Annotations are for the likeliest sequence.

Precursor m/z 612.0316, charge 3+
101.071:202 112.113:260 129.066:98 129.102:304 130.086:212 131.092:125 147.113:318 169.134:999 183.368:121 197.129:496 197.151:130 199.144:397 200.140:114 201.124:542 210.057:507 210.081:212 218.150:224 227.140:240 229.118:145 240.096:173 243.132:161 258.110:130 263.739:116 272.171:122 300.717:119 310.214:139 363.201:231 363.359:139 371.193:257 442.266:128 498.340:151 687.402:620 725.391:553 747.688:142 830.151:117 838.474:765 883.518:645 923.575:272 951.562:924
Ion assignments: y(1) +K 147.11 | y(2) +A 218.15 | y(6) 687.40 | y(8) +PV 883.52 | y(8)++ 442.27 | b(2) +[Delta:H(2)C(2)]-IS 227.14 | b(6) 725.39 | b(6)++ 363.20 | b(7) +L 838.47 | b(8) +L 951.56 | y(1)-H2O 129.10 | y(1)-NH3 130.09 | y(2)-H2O 200.14 | y(2)-NH3 201.12 | a(1) 112.11 | a(2) 199.14 | PV-CO internal 169.13 | PV internal 197.13 | DL internal 229.12 | EQ-H2O internal 240.10 | LE internal 243.13 | EQ internal 258.11 | LPV internal 310.21 | LEQ internal 371.19 | Imm-Q 101.07
Putative peptide: [Delta:H(2)C(2)]-ISNIRDLLPVLEQVAK
P(correct): 35%
Measured neutral mass: 1833.073 Da

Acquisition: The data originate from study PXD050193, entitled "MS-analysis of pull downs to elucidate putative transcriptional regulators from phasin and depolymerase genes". Organism of origin: Cupriavidus necator H16. The protease here was trypsin. MS/MS acquired on Q Exactive HF. Note that fragments of known charge are reported as if singly charged.